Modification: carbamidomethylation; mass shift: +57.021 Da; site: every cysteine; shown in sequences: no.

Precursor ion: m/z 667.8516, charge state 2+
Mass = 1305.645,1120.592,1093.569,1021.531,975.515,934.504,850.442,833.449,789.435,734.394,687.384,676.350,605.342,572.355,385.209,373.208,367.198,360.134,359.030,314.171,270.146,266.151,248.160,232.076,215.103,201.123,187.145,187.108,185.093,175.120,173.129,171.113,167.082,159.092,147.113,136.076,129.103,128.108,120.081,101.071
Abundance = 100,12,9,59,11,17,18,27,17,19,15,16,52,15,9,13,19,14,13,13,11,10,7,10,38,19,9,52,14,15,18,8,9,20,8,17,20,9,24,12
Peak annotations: 175.120 (y_1), 605.342 (y_5), 734.394 (y_6), 833.449 (y_7), 934.504 (y_8), 1021.531 (y_9), 1120.592 (y_10), 215.103 (b_2), 314.171 (b_3), 187.108 (a_2), 173.129 (int. TV-CO), 201.123 (int. TV), 136.076 (immonium Y)
Proposed sequence: DVVSTVEPGYLR
Confidence: high, 99%
Mods: none; Calculated mass: 1333.6878 Da; Precursor mass error: +0.6 ppm; Bonds covered: 7 of 11; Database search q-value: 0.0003; Source protein: Aromatic-L-amino-acid decarboxylase (SMACR_00940, A0A8S8ZWU6); Residues: 28-39; Organism: Sordaria macrospora; Order not fixed by the main ion series: D1-V2, P8-L11

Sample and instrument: Sample origin: Sordaria macrospora. Recorded for this sample: material: mycelium; medium: biomalt maize medium (BMM), liquid; time: 3 days growth; extract: anti-TagRFP-T pulldown, in-gel tryptic digest. The digest was prepared with trypsin. Data were collected on Q Exactive HF. Charge deconvolution was applied to those fragments whose charge was readable.